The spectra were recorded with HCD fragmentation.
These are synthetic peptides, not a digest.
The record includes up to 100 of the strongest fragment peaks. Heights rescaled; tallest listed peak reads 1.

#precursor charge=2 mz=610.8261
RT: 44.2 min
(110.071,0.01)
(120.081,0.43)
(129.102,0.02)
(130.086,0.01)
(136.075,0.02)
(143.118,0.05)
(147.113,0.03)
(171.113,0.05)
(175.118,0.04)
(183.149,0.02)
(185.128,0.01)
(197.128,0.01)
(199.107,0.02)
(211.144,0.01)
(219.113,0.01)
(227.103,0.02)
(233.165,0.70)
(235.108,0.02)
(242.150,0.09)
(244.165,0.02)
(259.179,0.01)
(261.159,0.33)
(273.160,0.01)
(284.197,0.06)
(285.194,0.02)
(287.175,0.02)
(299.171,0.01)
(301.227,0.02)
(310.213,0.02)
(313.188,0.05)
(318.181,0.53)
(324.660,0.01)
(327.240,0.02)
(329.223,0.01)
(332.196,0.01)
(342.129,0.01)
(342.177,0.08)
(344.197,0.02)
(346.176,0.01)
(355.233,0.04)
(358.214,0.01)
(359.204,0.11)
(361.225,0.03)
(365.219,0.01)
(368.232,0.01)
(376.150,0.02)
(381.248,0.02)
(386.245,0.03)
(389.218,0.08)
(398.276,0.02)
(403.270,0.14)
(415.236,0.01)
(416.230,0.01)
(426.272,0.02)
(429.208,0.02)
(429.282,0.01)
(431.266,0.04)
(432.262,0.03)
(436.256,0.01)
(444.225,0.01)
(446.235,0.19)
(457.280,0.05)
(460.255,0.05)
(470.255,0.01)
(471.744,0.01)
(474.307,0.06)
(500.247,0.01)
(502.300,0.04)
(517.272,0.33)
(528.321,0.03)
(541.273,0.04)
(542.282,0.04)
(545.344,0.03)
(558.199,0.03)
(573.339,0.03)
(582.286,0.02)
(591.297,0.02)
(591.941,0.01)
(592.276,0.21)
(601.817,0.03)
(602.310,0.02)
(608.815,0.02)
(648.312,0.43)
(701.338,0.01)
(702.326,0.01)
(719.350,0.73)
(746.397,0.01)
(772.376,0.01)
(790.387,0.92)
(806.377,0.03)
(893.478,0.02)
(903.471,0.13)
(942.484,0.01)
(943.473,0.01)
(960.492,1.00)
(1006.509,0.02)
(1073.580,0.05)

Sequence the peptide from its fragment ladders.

A neutral mass of 1219.638 Da follows from the precursor at m/z 610.8261 with charge 2+.

Take water plus a proton (19.018) as the start and read the y series from the C-terminus:
y1 175.118: +156.100 = R
y3 359.204: +184.086 = tentatively P + S, order unknown
y4 446.235: +87.031 = S
y5 517.272: +71.037 = A
y6 648.312: +131.040 = M
y7 719.350: +71.038 = A
y8 790.387: +71.037 = A
y9 903.471: +113.084 = L/I
y10 960.492: +57.021 = G
y11 1073.580: +113.088 = L/I
From the final y ion to the whole peptide (MH+): 147.06 = F

From the N-terminus, the b series, with one proton (1.007) as its origin:
b2 261.159: +260.152 = tentatively F + L/I, order unknown
b3 318.181: +57.022 = G
b4 431.266: +113.085 = L/I
b5 502.300: +71.034 = A
b6 573.339: +71.039 = A

Putting the steps together: FLGLAAMAS[184.086 Da]R. This is not a full sequence. Any L could be I.

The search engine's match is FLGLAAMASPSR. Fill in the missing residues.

The gap of 184.086 is PS, calculated 184.085.
The whole peptide comes to 1219.638 Da, against 1219.638 measured.

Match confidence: 0.99
Peak annotations:
m/z 120.081: immonium F
m/z 143.118: internal LG-CO
m/z 171.113: internal LG
m/z 175.118: y1+
m/z 185.128: internal LA
m/z 233.165: a2+
m/z 242.150: internal GLA
m/z 261.159: b2+
m/z 284.197: internal LGL
m/z 313.188: internal GLAA
m/z 318.181: b3+
m/z 324.660: y6++
m/z 342.177: y3-NH3+
m/z 355.233: internal LGLA
m/z 359.204: y3+
m/z 403.270: a4+
m/z 429.208: y4-NH3+
m/z 431.266: b4+
m/z 446.235: y4+
m/z 471.744: y10-H2O++
m/z 474.307: a5+
m/z 500.247: y5-NH3+
m/z 502.300: b5+
m/z 517.272: y5+
m/z 545.344: a6+
m/z 573.339: b6+
m/z 601.817: precursor-H2O++
m/z 602.310: precursor-NH3++
m/z 648.312: y6+
m/z 701.338: y7-H2O+
m/z 702.326: y7-NH3+
m/z 719.350: y7+
m/z 772.376: y8-H2O+
m/z 790.387: y8+
m/z 903.471: y9+
m/z 942.484: y10-H2O+
m/z 943.473: y10-NH3+
m/z 960.492: y10+
m/z 1073.580: y11+